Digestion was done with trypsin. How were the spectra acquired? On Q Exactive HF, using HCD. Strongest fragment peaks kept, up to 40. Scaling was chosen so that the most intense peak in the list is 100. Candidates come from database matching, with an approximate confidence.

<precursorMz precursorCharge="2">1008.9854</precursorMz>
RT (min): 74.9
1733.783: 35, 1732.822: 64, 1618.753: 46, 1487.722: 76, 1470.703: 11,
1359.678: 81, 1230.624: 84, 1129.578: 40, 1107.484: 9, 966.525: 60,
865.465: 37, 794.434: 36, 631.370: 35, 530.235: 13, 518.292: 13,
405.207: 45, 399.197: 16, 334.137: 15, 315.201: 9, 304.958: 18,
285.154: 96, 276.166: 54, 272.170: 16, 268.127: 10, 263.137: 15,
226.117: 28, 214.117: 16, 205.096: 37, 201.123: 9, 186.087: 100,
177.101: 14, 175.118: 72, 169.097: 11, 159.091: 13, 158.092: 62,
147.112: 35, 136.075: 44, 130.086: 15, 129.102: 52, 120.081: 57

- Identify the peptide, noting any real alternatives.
  NAVNMQETYTAYLIETR
Confidence: firm, 99%

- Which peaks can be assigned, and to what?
  y1: 175.118
y2: 276.166
y3: 405.207
y4: 518.292
y5: 631.370
y6: 794.434
y7: 865.465
y8: 966.525
y9: 1129.578
y10: 1230.624
y11: 1359.678
y12: 1487.722
y13: 1618.753
y14: 1732.822
b2: 186.087
b3: 285.154
b4: 399.197
b5: 530.235
y12-NH3: 1470.703
b3-NH3: 268.127
a2: 158.092
int(VN): 214.117
Imm-Y: 136.075

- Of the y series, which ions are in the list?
  y1, y2, y3, y4, y5, y6, y7, y8, y9, y10, y11, y12, y13 and y14.

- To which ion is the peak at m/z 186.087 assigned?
  m/z: 186.087 | Ion: b2 | Description: the first 2 residues (NA), charge 1+

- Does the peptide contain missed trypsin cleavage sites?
  None were missed.

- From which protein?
  Sorting nexin-4 (Snx4, Q91YJ2), residues 72 to 88; it is shared, with other genes numbering 1.